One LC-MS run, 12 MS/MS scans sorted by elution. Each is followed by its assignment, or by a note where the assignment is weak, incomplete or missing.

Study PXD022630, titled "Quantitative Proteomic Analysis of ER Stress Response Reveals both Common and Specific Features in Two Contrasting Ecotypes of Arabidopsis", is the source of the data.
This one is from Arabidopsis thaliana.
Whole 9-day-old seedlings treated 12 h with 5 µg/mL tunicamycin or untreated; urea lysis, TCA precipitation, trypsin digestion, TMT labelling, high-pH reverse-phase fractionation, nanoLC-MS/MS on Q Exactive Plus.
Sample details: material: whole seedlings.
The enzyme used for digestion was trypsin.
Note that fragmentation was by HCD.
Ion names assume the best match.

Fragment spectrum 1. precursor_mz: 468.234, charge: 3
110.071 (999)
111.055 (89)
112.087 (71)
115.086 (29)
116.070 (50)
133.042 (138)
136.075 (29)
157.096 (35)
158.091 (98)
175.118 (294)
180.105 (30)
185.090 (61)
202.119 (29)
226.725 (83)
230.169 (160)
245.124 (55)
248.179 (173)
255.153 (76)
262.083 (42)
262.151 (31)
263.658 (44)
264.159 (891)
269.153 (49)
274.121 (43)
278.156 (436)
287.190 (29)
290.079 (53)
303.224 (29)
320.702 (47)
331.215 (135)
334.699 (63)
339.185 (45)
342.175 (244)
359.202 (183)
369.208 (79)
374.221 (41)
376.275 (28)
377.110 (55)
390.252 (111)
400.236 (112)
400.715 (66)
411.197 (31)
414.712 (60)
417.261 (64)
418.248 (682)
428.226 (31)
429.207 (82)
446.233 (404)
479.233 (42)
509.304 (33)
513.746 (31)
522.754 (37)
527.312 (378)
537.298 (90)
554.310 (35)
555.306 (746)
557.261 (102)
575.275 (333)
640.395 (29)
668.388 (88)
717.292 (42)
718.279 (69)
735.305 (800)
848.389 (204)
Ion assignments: 175.118 is y1, 262.151 is y2, 359.202 is y3, 180.105 is y3 2+, 446.233 is y4, 575.275 is y5, 735.305 is y6, 848.389 is y7, 331.215 is b1, 418.248 is b2, 555.306 is b3, 278.156 is b3 2+, 668.388 is b4, 334.699 is b4 2+, 414.712 is b5 2+, 479.233 is b6 2+, 522.754 is b7 2+, 158.091 is y1-NH3, 245.124 is y2-NH3, 342.175 is y3-NH3, 428.226 is y4-H2O, 429.207 is y4-NH3, 557.261 is y5-H2O, 717.292 is y6-H2O, 718.279 is y6-NH3, 400.236 is b2-H2O, 537.298 is b3-H2O, 269.153 is b3-H2O 2+, 513.746 is b7-H2O 2+, 303.224 is a1, 390.252 is a2, 527.312 is a3, 640.395 is a4, 157.096 is internal SP-CO, 185.090 is internal SP, 262.083 is internal C(cam)E-CO, 274.121 is internal LC(cam), 290.079 is internal C(cam)E, 377.110 is internal C(cam)ES, 110.071 is immonium H, 112.087 is immonium R-NH3, 133.042 is immonium C(cam), 230.169 is tag ion
Hits: {"(tmt)-TSHLC(cam)ESPSR": "secure"}
Chemical formula: C54[13C]4H96N17[15N]O20S | Theoretical neutral mass: 1401.6874 Da | Share of listed intensity explained: 80%

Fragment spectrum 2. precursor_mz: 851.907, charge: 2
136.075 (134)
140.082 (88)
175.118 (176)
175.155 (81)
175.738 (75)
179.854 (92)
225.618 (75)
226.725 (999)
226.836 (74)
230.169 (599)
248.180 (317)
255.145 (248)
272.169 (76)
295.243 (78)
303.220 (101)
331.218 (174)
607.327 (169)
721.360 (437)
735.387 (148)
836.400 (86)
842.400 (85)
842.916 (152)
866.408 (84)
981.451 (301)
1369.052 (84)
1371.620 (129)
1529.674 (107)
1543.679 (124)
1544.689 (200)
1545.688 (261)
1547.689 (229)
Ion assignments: 175.118 is y1, 272.169 is y2, 721.360 is y6, 836.400 is y7, 331.218 is b1, 607.327 is b3, 735.387 is b4, 981.451 is b6, 255.145 is y2-NH3, 303.220 is a1, 842.400 is precursor-H2O 2+, 136.075 is immonium Y, 230.169 is tag ion, 842.916 is precursor-H2O 2+ iso1
Hits: {"(tmt)-TFEQMDQYGTPR with an M+1 precursor": "secure"}
Chemical formula: C71[13C]4H113N18[15N]O24S | Theoretical neutral mass: 1700.8031 Da | Share of listed intensity explained: 48%

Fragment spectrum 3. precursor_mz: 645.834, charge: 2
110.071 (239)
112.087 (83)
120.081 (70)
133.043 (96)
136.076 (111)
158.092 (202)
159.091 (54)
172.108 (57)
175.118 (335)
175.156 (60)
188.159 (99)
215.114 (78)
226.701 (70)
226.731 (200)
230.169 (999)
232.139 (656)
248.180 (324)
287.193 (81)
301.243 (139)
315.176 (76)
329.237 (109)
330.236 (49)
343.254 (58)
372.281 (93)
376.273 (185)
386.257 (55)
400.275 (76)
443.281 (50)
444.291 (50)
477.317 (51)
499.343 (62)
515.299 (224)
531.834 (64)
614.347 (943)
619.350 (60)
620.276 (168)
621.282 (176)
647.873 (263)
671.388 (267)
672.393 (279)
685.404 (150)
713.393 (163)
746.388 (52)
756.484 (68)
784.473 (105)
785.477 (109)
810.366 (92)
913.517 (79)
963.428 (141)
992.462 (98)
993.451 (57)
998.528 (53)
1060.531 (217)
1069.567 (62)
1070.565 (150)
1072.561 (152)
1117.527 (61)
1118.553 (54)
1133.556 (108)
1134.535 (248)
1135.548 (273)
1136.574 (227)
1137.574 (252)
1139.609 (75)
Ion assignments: 175.118 is y1, 232.139 is y2, 620.276 is y5, 329.237 is b1, 386.257 is b2, 443.281 is b3, 671.388 is b5, 784.473 is b6, 158.092 is y1-NH3, 215.114 is y2-NH3, 301.243 is a1, 756.484 is a6, 112.087 is immonium R-NH3, 133.043 is immonium C(cam), 230.169 is tag ion, 330.236 is b1 iso1
Hits: {"(tmt)-VGGIDLC(cam)DGR": "secure"}
Chemical formula: C50[13C]4H92N15[15N]O18S | Theoretical neutral mass: 1289.6601 Da | Share of listed intensity explained: 33%

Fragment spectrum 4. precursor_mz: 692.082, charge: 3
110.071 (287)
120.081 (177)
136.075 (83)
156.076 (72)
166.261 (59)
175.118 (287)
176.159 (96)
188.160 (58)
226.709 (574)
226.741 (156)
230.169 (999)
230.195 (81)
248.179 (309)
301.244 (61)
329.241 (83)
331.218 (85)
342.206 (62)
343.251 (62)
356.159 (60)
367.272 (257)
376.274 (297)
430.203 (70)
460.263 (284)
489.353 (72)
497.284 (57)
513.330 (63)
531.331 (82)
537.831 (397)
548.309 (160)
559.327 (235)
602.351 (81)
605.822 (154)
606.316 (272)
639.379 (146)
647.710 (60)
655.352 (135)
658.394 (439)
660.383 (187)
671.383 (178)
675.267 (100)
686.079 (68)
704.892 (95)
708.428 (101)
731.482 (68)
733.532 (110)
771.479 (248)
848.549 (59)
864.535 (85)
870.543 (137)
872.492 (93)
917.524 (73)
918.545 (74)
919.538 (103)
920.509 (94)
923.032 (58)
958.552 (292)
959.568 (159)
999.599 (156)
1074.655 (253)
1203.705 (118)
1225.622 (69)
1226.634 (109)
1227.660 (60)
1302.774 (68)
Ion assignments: 376.274 is y1, 733.532 is y2, 367.272 is y2 2+, 848.549 is y3, 1074.655 is y5, 537.831 is y5 2+, 1203.705 is y6, 602.351 is y6 2+, 1302.774 is y7, 708.428 is y8 2+, 331.218 is b1, 460.263 is b2, 559.327 is b3, 658.394 is b4, 771.479 is b5, 870.543 is b6, 999.599 is b7, 531.331 is a3, 686.079 is precursor-NH3 3+, 342.206 is internal LVE, 230.169 is tag ion
Hits: {"(tmt)-TEVVLVEPEDK(tmt)K(tmt) with an M+1 precursor": "secure"}
Chemical formula: C85[13C]12H164N17[15N]3O28 | Theoretical neutral mass: 2072.2338 Da | Share of listed intensity explained: 45%

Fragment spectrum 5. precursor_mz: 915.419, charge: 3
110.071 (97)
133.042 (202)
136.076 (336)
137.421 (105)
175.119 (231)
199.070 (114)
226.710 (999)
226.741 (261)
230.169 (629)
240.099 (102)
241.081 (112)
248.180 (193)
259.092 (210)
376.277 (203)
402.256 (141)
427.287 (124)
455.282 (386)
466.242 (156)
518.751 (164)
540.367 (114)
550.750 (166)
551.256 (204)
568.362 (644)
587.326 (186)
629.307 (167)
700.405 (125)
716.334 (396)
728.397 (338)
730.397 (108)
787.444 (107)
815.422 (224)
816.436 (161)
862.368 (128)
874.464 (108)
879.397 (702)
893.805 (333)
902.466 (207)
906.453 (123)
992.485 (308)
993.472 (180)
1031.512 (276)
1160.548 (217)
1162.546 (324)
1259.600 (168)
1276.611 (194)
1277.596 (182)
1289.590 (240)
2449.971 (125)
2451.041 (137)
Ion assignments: 175.119 is y1, 466.242 is y3, 629.307 is y4, 716.334 is y5, 879.397 is y6, 992.485 is y7, 455.282 is b3, 568.362 is b4, 728.397 is b5, 815.422 is b6, 902.466 is b7, 1031.512 is b8, 1160.548 is b9, 1289.590 is b10, 862.368 is y6-NH3, 1162.546 is y9-CH4SO, 1276.611 is y10-CH4SO, 427.287 is a3, 540.367 is a4, 700.405 is a5, 787.444 is a6, 874.464 is a7, 241.081 is internal EE-H2O, 259.092 is internal EE, 133.042 is immonium C(cam), 136.076 is immonium Y, 230.169 is tag ion, 816.436 is b6 iso1, 993.472 is y7 iso1, 1277.596 is y10-CH4SO iso1
Hits: {"(tmt)-GPAIC(cam)SSEEELNSM(ox)IYSYQYR with an M+2 precursor": "uncertain", "(tmt)-GPAIC(cam)SSEEELN(deam)SM(ox)IYSYQYR with an M+1 precursor": "uncertain"}
The extra dalton could be deamidation or an isotope peak.

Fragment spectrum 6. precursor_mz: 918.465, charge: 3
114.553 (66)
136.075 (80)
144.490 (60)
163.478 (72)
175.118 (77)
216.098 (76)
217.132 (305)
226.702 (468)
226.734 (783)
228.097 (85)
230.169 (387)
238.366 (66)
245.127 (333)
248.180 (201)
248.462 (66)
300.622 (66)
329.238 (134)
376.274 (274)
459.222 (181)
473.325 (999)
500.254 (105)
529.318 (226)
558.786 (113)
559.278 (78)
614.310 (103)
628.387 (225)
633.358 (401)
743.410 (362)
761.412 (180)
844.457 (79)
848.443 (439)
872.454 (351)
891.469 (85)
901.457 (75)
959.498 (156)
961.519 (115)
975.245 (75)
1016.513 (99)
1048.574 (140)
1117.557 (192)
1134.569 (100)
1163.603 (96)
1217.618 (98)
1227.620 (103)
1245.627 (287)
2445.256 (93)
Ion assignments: 376.274 is y1, 473.325 is y2, 633.358 is y3, 761.412 is y4, 848.443 is y5, 961.519 is y6, 1048.574 is y7, 1163.603 is y8, 329.238 is b1, 529.318 is b3, 628.387 is b4, 743.410 is b5, 872.454 is b6, 959.498 is b7, 1016.513 is b8, 1117.557 is b9, 1245.627 is b10, 1227.620 is b10-H2O, 844.457 is a6, 1217.618 is a10, 216.098 is internal SQ, 217.132 is internal PF-CO, 245.127 is internal PF, 459.222 is internal PFVD, 230.169 is tag ion
Hits: {"(tmt)-VAEVDESGTQPFVDSLSQC(cam)PK(tmt) with an M+2 precursor": "secure"}
Chemical formula: C113[13C]8H193N27[15N]2O41S | Theoretical neutral mass: 2750.3839 Da | Share of listed intensity explained: 68%

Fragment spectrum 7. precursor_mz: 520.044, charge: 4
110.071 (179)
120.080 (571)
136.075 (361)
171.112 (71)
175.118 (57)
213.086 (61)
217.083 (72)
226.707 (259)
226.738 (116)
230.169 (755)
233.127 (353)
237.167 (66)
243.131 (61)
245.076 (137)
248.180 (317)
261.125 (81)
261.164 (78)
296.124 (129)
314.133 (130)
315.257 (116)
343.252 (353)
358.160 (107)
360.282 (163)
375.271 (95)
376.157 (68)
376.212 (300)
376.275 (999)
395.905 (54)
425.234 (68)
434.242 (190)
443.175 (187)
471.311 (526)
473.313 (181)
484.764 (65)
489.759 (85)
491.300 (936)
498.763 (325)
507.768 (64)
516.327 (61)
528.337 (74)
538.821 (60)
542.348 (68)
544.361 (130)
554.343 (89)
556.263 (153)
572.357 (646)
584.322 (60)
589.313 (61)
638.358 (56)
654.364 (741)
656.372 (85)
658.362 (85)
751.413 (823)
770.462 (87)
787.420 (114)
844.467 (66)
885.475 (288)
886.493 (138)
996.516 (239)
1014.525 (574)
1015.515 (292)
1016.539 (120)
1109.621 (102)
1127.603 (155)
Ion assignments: 376.275 is y1, 491.300 is y2, 654.364 is y3, 751.413 is y4, 376.212 is y4 2+, 343.252 is b1, 471.311 is b2, 572.357 is b3, 770.462 is b5, 885.475 is b6, 1014.525 is b7, 1127.603 is b8, 554.343 is b3-H2O, 996.516 is b7-H2O, 315.257 is a1, 544.361 is a3, 217.083 is internal TD, 233.127 is internal PY-CO, 243.131 is internal EI, 245.076 is internal DE, 261.125 is internal PY, 296.124 is internal PTD-H2O, 314.133 is internal PTD, 358.160 is internal DEI, 443.175 is internal PTDE, 556.263 is internal PTDEI, 136.075 is immonium Y, 230.169 is tag ion, 886.493 is b6 iso1, 1015.515 is b7 iso1
Hits: {"(tmt)-IQTPTDEIVVPYDK(tmt) with an M+1 precursor": "secure"}
Chemical formula: C89[13C]8H156N18[15N]2O29 | Theoretical neutral mass: 2075.1556 Da | Share of listed intensity explained: 71%

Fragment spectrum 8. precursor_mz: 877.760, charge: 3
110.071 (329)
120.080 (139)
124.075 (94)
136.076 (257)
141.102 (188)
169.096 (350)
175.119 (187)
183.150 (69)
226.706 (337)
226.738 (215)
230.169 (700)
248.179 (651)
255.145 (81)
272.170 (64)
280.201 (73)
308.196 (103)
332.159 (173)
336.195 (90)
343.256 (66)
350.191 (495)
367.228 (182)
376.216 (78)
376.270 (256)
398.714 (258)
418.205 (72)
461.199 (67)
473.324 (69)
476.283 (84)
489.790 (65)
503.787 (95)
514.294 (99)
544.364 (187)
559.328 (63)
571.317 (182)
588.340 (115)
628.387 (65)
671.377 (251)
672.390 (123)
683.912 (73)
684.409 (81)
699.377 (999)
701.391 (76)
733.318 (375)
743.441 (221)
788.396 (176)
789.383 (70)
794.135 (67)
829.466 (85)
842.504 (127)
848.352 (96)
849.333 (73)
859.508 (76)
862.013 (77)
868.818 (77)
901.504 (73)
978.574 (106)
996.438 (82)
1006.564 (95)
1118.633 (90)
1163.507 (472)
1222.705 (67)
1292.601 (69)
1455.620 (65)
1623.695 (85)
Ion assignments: 175.119 is y1, 418.205 is y3, 733.318 is y5, 848.352 is y6, 1163.507 is y9, 1455.620 is y11, 1623.695 is y13, 367.228 is b1, 514.294 is b2, 571.317 is b3, 699.377 is b4, 350.191 is b4 2+, 398.714 is b5 2+, 1006.564 is b7, 503.787 is b7 2+, 671.377 is a4, 978.574 is a7, 141.102 is internal PA-CO, 169.096 is internal PA, 308.196 is internal PPL, 332.159 is internal PAY, 461.199 is internal PAYE, 476.283 is internal PPLPA, 110.071 is immonium H, 120.080 is immonium F, 136.076 is immonium Y, 230.169 is tag ion, 672.390 is a4 iso1
Hits: {"(tmt)-HFGQPPLPAYEPAFDWENER with an M+2 precursor": "secure"}
Chemical formula: C120[13C]4H170N29[15N]O34 | Theoretical neutral mass: 2628.2600 Da | Share of listed intensity explained: 61%

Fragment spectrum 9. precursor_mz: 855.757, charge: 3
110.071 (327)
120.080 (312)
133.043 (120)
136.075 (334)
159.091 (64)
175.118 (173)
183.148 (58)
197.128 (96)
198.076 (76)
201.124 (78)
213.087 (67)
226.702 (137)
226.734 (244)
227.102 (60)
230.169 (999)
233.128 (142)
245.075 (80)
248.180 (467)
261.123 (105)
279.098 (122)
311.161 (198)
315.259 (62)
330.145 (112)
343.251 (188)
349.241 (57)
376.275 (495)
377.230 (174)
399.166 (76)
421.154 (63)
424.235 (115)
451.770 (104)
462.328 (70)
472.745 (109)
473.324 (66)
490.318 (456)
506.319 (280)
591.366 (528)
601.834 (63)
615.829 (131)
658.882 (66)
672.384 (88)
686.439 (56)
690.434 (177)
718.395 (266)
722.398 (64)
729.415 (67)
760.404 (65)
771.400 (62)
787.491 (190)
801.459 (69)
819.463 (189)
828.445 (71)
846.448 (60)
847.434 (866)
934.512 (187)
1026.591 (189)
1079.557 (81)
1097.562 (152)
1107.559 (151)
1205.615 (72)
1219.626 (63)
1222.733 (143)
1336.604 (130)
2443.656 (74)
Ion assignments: 376.275 is y1, 490.318 is y2, 591.366 is y3, 690.434 is y4, 819.463 is y5, 934.512 is y6, 1097.562 is y7, 343.251 is b1, 506.319 is b2, 718.395 is b4, 847.434 is b5, 1107.559 is b7, 801.459 is y5-H2O, 1079.557 is y7-H2O, 1336.604 is b9-H2O, 315.259 is a1, 201.124 is internal SI, 213.087 is internal PD, 227.102 is internal EP, 233.128 is internal YP-CO, 245.075 is internal DE, 261.123 is internal YP, 279.098 is internal YD, 421.154 is internal PYC(cam), 133.043 is immonium C(cam), 136.075 is immonium Y, 230.169 is tag ion
Hits: {"(tmt)-LYPDEPYC(cam)SIYDEVTNK(tmt) with an M+1 precursor": "secure"}
Chemical formula: C110[13C]8H176N22[15N]2O37S | Theoretical neutral mass: 2563.2558 Da | Share of listed intensity explained: 59%

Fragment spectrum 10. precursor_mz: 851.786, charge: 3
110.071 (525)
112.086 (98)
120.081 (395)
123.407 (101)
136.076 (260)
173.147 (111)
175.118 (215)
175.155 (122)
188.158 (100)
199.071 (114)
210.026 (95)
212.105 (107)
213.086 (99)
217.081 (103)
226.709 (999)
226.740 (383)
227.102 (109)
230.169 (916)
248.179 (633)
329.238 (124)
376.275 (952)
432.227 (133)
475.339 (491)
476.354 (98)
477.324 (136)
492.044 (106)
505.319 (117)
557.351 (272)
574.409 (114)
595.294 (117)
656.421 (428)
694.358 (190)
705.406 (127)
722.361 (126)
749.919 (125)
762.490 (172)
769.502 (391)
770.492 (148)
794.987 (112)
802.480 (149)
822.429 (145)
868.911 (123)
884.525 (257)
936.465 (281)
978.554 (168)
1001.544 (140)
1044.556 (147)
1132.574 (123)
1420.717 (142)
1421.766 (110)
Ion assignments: 376.275 is y1, 475.339 is y2, 574.409 is y3, 762.490 is y5, 978.554 is y7, 329.238 is b1, 557.351 is b3, 656.421 is b4, 769.502 is b5, 884.525 is b6, 1044.556 is b7, 230.169 is tag ion, 770.492 is b5 iso1
Hits: {"(tmt)-VLDVIDC(cam)TGSGDIDTSTVVK(tmt) with an M+1 precursor": "secure"}
Chemical formula: C103[13C]8H188N24[15N]2O39S | Theoretical neutral mass: 2551.3457 Da | Share of listed intensity explained: 39%

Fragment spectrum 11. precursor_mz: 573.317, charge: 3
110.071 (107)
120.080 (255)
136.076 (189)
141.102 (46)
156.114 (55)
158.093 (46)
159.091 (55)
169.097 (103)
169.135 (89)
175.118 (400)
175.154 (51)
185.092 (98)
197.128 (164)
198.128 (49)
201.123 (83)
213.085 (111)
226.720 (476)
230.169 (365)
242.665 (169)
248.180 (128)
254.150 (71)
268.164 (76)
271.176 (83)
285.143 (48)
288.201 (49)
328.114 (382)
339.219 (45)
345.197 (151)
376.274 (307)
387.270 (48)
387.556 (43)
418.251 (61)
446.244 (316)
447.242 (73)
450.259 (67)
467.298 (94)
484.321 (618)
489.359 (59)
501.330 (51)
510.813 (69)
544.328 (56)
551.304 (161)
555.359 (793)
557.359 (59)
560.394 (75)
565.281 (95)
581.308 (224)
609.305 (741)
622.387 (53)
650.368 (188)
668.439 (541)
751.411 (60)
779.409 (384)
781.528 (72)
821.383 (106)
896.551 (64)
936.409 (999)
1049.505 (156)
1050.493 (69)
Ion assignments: 175.118 is y1, 288.201 is y2, 387.270 is y3, 484.321 is y4, 242.665 is y4 2+, 555.359 is y5, 668.439 is y6, 781.528 is y7, 896.551 is y8, 345.197 is b1, 446.244 is b2, 609.305 is b3, 821.383 is b5, 936.409 is b6, 158.093 is y1-NH3, 271.176 is y2-NH3, 467.298 is y4-NH3, 418.251 is a2, 581.308 is a3, 141.102 is internal AP-CO, 169.097 is internal AP, 169.135 is internal PV-CO, 185.092 is internal PD-CO, 197.128 is internal PV, 213.085 is internal PD, 268.164 is internal APV, 328.114 is internal PDD, 136.076 is immonium Y, 230.169 is tag ion, 447.242 is b2 iso1
Hits: {"(tmt)-DTYPDDLLAPVLR with an M+1 precursor": "secure"}
Chemical formula: C75[13C]4H126N17[15N]O24 | Theoretical neutral mass: 1715.9297 Da | Share of listed intensity explained: 68%

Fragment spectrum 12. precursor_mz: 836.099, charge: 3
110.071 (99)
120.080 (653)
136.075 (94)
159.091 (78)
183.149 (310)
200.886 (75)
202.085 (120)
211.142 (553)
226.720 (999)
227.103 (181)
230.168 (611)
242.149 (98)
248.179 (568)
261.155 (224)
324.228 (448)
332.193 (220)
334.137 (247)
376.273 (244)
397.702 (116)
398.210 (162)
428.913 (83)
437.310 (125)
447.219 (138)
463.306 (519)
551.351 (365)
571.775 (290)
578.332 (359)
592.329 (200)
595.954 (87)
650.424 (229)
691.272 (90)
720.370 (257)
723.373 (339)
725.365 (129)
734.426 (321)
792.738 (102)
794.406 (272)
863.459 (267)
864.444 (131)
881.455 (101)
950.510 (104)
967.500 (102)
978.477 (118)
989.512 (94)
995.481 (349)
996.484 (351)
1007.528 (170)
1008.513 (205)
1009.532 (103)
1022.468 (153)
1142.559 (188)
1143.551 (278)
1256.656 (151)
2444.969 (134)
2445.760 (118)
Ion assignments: 376.273 is y1, 463.306 is y2, 578.332 is y3, 734.426 is y5, 863.459 is y6, 950.510 is y7, 1007.528 is y8, 592.329 is b3, 723.373 is b4, 794.406 is b5, 881.455 is b6, 995.481 is b7, 1142.559 is b8, 989.512 is y8-H2O, 978.477 is b7-NH3, 120.080 is immonium F, 230.168 is tag ion, 996.484 is b7 iso1, 1143.551 is b8 iso1
Hits: {"(tmt)-FTNMASNFLQLGSEGVDSK(tmt) with an M+3 precursor": "probable", "(tmt)-FTNMASN(deam)FLQLGSEGVDSK(tmt) with an M+2 precursor": "outside chance"}
The extra dalton could be deamidation or an isotope peak.
Chemical formula: C104[13C]8H177N25[15N]2O35S | Theoretical neutral mass: 2502.2830 Da | Share of listed intensity explained: 42%